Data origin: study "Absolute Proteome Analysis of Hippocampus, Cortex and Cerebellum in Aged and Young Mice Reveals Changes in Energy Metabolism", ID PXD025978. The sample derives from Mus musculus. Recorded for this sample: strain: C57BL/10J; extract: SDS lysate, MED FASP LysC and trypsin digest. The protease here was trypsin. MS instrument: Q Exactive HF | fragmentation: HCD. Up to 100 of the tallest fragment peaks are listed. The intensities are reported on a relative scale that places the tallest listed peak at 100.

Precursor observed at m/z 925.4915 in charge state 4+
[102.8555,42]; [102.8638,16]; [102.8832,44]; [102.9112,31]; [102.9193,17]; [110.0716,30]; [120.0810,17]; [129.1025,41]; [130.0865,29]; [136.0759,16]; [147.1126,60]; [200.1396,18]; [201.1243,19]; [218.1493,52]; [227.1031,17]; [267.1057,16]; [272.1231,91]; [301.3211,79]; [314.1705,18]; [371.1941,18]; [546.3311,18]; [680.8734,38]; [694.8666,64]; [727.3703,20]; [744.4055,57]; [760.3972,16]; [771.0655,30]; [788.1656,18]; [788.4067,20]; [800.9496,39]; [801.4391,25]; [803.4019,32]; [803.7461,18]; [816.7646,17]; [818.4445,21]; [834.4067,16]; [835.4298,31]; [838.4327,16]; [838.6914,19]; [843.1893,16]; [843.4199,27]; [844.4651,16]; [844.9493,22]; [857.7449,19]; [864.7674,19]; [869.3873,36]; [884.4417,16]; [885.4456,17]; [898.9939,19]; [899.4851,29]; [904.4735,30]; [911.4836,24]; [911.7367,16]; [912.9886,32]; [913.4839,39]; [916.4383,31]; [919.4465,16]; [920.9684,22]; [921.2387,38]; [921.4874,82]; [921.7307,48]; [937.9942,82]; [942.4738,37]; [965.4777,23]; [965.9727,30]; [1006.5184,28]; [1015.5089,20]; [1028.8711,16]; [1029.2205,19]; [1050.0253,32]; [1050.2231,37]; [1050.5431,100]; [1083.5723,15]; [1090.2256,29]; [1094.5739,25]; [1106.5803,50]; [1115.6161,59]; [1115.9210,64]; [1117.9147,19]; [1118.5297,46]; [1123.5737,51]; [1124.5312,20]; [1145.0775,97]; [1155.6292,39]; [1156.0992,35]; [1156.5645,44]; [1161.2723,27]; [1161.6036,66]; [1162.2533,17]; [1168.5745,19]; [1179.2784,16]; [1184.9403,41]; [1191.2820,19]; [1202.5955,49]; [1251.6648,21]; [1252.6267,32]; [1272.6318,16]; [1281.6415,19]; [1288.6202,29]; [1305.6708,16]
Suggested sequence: RLLEQGITGPEGHVLSHPEEVEAEAVYRAVTIAK
Estimated probability: 90%
Lower-ranked matches: none
Matched intensity: 42%
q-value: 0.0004
Protein's organism: Mus musculus
Measured neutral mass: 3697.937 Da
Order taken from the database: R1-G12, P18-E20, A23-E24, A25-T31
Marked peaks:
147.11,y1
218.15,y2
546.33,y10^2+
937.99,y17^2+
1006.52,y18^2+
1050.03,y19^2+
1106.58,y20^2+
1156.10,y21^2+
816.76,y22^3+
1251.66,b12
694.87,b13^2+
744.41,b14^2+
800.95,b15^2+
844.47,b16^2+
912.99,b17^2+
727.37,b20^3+
760.40,b21^3+
803.40,b22^3+
1123.57,b31^3+
1161.27,b32^3+
1184.94,b33^3+
129.10,y1-H2O
130.09,y1-NH3
200.14,y2-H2O
201.12,y2-NH3
904.47,b17-NH3^2+
921.24,parent-NH3^4+
272.12,AEA internal
371.19,LEQ internal
110.07,immonium H
136.08,immonium Y
913.48,b17^2+ 13C
921.49,parent-NH3^4+ 13C
921.73,parent-NH3^4+ 13C2
1161.60,b32^3+ 13C